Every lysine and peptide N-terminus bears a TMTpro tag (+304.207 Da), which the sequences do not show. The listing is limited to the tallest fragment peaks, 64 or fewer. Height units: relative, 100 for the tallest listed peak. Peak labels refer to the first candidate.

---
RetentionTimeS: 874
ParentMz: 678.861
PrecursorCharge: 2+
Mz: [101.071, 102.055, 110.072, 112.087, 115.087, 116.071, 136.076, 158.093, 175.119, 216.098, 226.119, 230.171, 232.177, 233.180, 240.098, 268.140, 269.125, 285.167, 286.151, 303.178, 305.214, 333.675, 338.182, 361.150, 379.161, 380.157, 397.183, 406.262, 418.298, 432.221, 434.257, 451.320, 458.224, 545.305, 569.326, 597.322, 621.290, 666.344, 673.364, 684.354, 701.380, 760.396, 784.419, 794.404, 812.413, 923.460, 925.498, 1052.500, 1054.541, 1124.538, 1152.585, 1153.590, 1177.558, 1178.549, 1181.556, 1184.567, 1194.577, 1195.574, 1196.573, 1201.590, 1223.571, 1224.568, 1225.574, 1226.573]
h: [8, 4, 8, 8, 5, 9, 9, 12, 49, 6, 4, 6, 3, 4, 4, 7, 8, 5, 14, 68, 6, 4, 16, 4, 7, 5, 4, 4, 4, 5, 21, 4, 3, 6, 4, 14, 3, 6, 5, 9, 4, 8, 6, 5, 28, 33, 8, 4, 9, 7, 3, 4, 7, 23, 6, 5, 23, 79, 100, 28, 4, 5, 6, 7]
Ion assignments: y1 +R (175.119); y2 +Q (303.178); y3 +E (432.221); y4 +L (545.305); y5 +Q (673.364); y6 +S (760.396); y7 +Y (923.460); b1 +E (434.257); b2 +Y (597.322); b3 +S (684.354); b4 +Q (812.413); b5 +L (925.498); b6 +E (1054.541); y1-NH3 (158.093); y2-H2O (285.167); y2-NH3 (286.151); b3-H2O (666.344); b4-H2O (794.404); a1 (406.262); a2 (569.326); a4 (784.419); SQ internal (216.098); YSQ-H2O internal (361.150); YSQ internal (379.161); SQLE internal (458.224); immonium Q (101.071); immonium E (102.055); immonium R-NH3 (112.087); immonium Y (136.076); tag ion (305.214)
Suggested sequence: EYSQLEQR, 99%
Modifications: only the fixed ones | Molecular formula: C52[13C]7H94N14[15N]2O20 | Calculated monoisotopic mass: 1355.7006 Da | Explained intensity: 48% | Bond coverage: 7 of 7 | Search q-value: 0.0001 | Organism: Mus musculus | Precursor neutral mass: 1355.707 Da

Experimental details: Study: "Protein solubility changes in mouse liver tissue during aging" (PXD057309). Sample source (organism): Mus musculus. Liver fractions run on short gels, in-gel trypsin digestion, TMT 18-plex labelling, pooled, basic pH reverse-phase offline fractionation, nano C18 acidic LC-MS/MS (90 min) in data-dependent HCD mode. Sample conditions: run type: fraction series; material: liver; fraction: 15. Proteins were proteolysed with trypsin. Tandem mass spectra were obtained on Orbitrap Exploris 480 by means of HCD fragmentation.